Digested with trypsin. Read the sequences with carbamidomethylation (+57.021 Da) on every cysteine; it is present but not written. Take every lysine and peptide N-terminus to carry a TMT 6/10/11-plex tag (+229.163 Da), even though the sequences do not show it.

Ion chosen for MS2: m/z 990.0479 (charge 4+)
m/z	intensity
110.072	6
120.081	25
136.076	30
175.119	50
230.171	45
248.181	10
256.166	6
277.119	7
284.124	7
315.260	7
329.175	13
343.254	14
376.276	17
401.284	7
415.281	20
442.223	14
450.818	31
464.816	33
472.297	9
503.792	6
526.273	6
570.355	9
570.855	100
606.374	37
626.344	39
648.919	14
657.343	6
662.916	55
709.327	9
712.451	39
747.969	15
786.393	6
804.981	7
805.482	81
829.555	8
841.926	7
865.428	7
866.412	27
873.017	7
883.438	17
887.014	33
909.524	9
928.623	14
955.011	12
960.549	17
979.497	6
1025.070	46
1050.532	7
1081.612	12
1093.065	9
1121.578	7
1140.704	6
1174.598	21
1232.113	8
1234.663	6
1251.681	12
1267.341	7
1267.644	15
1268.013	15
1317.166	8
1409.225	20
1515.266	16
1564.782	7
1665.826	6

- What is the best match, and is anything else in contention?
  * LEKVPDALVADYFELLTSQDLAALPENPRDR - 99%

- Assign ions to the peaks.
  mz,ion
570.855,b(6)^2
805.482,b(11)^2
662.916,b(8)^2
175.119,y(1)
1025.070,b(14)^2
230.171,whole tag
626.344,y(11)^2
712.451,b(9)^2
606.374,b(7)^2
464.816,b(4)^2
887.014,b(12)^2
136.076,imm. Y
866.412,y(7)-NH3
120.081,imm. F
1174.598,y(20)^2
415.281,b(3)^2
1409.225,y(25)^2
883.438,y(7)
960.549,b(13)^2
1515.266,y(27)^2
747.969,b(10)^2
928.623,b(4)
343.254,b(1)
442.223,y(7)^2
329.175,y(5)^2
1081.612,b(15)^2
955.011,y(17)^2
1251.681,y(11)
472.297,b(2)
1093.065,y(19)^2
709.327,internal PENPRD
829.555,b(3)
1317.166,y(23)^2
1232.113,y(21)^2
1121.578,y(10)-NH3
277.119,internal FE
841.926,y(15)^2
865.428,y(7)-H2O
284.124,internal PDA
315.260,a(1)
1050.532,y(9)-NH3
1140.704,b(6)
256.166,internal LAA
657.343,y(5)
786.393,y(6)
526.273,y(4)-NH3
979.497,y(8)-NH3
1234.663,y(11)-NH3
1665.826,y(15)-NH3

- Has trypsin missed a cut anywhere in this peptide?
  2, C-terminal to K3 and R29.